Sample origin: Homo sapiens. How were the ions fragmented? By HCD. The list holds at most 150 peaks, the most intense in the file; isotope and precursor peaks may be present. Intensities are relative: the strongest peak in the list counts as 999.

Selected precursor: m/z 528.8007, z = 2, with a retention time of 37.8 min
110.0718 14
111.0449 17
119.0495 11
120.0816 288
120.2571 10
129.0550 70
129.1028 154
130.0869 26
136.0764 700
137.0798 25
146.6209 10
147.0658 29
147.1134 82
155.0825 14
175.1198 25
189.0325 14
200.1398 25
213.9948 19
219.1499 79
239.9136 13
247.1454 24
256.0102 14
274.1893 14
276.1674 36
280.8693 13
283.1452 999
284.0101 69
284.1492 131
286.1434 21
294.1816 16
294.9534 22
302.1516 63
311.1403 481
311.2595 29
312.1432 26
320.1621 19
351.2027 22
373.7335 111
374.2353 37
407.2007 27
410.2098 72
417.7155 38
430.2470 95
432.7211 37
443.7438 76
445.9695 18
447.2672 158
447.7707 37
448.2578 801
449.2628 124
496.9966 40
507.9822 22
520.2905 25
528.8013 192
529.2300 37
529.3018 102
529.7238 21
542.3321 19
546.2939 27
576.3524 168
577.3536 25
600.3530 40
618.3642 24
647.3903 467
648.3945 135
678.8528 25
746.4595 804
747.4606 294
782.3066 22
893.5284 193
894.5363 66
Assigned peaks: 147.11 y1 | 294.18 y2 | 351.20 y3 | 448.26 y4 | 576.35 y5 | 647.39 y6 | 746.46 y7 | 373.73 y7++ | 893.53 y8 | 447.27 y8++ | 311.14 b2 | 410.21 b3 | 129.10 y1-H2O | 130.09 y1-NH3 | 430.25 y4-H2O | 283.15 a2 | 520.29 prec-NH3++ | 528.80 prec++ | 155.08 internal PG | 200.14 internal AK | 219.15 internal FV-CO | 247.15 internal FV | 302.15 internal PGF | 120.08 imm(F) | 136.08 imm(Y) | 137.08 imm(Y) isotope | 284.15 a2 isotope | 312.14 b2 isotope | 374.24 y7++ isotope | 447.77 y8++ isotope | 449.26 y4 isotope | 529.30 prec++ isotope | 577.35 y5 isotope | 648.39 y6 isotope | 747.46 y7 isotope | 894.54 y8 isotope
Peptide call: YFVAKPGFK
Match confidence: 99%
Lower-ranked matches: n/a
Mods: none; Calculated mass: 1055.5804 Da; Precursor mass error: +6.1 ppm; Source protein: Platelet-derived growth factor D (PDGFD, Q9GZP0); Location: 156-164; Stretches of unproven order: none